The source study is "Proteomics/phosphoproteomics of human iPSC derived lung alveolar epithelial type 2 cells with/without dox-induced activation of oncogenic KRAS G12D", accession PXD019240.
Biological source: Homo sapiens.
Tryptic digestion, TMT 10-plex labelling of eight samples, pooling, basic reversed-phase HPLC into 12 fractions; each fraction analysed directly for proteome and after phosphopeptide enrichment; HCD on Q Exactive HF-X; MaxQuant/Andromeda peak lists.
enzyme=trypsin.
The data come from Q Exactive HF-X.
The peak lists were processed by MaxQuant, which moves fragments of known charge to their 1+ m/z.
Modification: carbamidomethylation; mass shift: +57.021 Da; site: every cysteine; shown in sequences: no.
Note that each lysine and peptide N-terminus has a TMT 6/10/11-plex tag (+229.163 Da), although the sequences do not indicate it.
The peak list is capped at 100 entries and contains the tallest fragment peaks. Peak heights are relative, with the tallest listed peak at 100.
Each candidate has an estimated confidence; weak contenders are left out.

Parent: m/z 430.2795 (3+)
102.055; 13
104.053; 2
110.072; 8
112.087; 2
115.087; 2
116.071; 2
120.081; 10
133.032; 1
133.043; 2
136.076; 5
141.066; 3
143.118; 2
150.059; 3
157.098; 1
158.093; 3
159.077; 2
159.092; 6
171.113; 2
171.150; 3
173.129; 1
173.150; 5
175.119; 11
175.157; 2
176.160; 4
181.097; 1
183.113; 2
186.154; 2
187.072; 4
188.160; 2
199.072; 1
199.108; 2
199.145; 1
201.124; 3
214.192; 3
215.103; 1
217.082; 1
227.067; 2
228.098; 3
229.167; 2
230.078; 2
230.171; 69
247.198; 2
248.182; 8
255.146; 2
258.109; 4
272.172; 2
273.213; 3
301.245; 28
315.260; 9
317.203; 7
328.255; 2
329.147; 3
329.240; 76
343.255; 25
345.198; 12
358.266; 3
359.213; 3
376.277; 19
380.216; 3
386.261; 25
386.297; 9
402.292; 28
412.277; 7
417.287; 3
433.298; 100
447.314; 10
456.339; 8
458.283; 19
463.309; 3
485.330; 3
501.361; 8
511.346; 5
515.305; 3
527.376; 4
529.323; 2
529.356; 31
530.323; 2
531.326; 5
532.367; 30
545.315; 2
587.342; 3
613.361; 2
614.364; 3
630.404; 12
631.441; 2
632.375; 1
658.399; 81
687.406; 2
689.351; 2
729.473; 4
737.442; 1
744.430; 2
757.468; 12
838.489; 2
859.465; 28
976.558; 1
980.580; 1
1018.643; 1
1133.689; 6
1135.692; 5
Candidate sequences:
- VTVEVVGK [98%]
Elemental formula: C53[13C]8H107N11[15N]2O16
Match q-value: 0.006
Protein match: Endoribonuclease Dicer (DICER1, Q9UPY3)
Precursor neutral mass: 1287.817 Da
Residues the ladder does not order: T2-V3
Annotation: 433.298 is y2 | 658.399 is b4 | 329.240 is b1 | 230.171 is cleaved tag | 529.356 is b3 | 532.367 is y3 | 402.292 is a2 | 301.245 is a1 | 376.277 is y1 | 102.055 is immonium E | 757.468 is b5 | 630.404 is a4 | 501.361 is a3 | 412.277 is b2-H2O | 511.346 is b3-H2O | 729.473 is a5 | 171.150 is internal VV-CO | 201.124 is internal TV | 358.266 is y1-H2O | 183.113 is internal TV-H2O | 631.441 is y4 | 199.145 is internal VV | 173.129 is internal TV-CO | 157.098 is internal VG